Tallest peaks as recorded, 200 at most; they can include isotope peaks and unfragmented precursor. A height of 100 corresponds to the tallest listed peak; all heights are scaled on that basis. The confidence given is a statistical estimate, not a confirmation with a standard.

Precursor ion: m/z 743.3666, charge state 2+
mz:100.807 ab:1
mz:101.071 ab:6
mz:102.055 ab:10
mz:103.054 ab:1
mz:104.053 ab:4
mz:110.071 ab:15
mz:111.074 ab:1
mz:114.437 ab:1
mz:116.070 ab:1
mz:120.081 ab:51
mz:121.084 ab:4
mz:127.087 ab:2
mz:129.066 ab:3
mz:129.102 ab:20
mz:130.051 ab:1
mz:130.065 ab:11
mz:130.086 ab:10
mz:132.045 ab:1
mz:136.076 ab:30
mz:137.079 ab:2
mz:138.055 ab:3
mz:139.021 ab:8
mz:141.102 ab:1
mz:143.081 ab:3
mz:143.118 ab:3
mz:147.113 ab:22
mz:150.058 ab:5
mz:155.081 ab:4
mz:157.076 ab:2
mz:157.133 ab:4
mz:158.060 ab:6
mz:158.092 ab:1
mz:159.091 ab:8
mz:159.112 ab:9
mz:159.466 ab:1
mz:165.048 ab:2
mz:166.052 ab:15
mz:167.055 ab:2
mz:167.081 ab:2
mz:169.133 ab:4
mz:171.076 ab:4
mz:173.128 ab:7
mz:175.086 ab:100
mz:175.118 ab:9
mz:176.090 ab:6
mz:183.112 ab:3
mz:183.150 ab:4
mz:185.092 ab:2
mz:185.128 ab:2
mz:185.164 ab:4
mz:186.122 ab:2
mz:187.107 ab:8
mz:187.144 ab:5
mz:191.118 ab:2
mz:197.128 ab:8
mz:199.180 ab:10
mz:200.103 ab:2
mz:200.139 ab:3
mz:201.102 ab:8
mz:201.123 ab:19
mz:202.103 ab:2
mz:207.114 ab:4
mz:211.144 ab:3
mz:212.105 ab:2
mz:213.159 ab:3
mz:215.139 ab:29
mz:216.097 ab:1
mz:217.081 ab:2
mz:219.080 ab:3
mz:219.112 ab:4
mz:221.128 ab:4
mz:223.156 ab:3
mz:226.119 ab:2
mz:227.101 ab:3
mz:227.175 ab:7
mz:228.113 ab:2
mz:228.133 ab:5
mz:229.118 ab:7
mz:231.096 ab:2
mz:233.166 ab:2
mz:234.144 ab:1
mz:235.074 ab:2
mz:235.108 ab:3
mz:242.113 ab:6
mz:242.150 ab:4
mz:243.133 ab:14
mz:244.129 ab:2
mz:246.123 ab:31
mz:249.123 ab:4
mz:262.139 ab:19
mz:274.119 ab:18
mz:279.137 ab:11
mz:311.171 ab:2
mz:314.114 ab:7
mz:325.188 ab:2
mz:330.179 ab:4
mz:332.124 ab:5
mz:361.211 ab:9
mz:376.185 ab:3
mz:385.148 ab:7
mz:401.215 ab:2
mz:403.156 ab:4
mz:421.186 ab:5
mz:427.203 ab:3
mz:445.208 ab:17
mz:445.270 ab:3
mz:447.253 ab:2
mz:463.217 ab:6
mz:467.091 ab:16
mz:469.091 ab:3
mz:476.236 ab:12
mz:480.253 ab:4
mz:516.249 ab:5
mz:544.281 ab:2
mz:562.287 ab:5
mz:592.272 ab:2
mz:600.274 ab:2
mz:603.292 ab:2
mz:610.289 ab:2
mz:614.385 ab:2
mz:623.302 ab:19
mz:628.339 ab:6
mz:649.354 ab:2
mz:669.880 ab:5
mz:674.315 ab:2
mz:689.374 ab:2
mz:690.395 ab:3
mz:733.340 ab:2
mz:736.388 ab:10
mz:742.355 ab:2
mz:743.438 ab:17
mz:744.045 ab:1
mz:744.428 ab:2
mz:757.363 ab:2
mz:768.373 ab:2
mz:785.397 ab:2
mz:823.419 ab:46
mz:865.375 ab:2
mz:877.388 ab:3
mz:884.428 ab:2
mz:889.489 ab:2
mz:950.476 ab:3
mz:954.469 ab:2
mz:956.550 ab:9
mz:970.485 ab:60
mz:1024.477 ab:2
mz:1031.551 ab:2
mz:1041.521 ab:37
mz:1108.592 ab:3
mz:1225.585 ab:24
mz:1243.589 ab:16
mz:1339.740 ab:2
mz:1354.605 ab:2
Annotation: E immonium (102.055), F immonium (120.081), F immonium M+1 (121.084), y(1)-H2O (129.102), y(1)-NH3 (130.086), y(1) (147.113), W immonium (159.091), SL-CO internal (173.128), SL-H2O internal (183.112), AF-CO internal (191.118), SL internal (201.123), FS-CO internal (207.114), a(2) (215.139), AF internal (219.112), FS internal (235.108), b(2) (243.133), y(2)-H2O (244.129), W[Oxidation]A-CO internal (246.123), y(2) (262.139), W[Oxidation]A internal (274.119), EW[Oxidation]-H2O internal (314.114), EW[Oxidation] internal (332.124), y(3) (361.211), LFD internal (376.185), W[Oxidation]AF internal (421.186), b(3)-H2O (427.203), b(3) (445.208), SLFD internal (463.217), y(4) (476.236), b(4) (516.249), y(5) (623.302), y(6) (736.388), y(7) (823.419), y(8) (970.485), y(9) (1041.521), y(10)-H2O (1225.585), y(10) (1243.589)
Call: LEW[Oxidation]AFSLFDVDK, 90%
Mods: oxidation on W3; Theoretical neutral mass: 1484.7187 Da; Explained intensity: 50%; Backbone bonds with an ion: 10 of 11; Precursor neutral mass: 1484.719 Da; Residues whose order the peaks leave open: L1-E2

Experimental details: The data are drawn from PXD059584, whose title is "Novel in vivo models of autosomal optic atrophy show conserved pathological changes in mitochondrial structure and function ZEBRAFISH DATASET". The biological material was derived from Danio rerio. Enzyme used for proteolysis: trypsin. Mass spectrometer used: Q Exactive. Peaks come from MaxQuant's processed lists, in which most multiply charged fragments are given as 1+.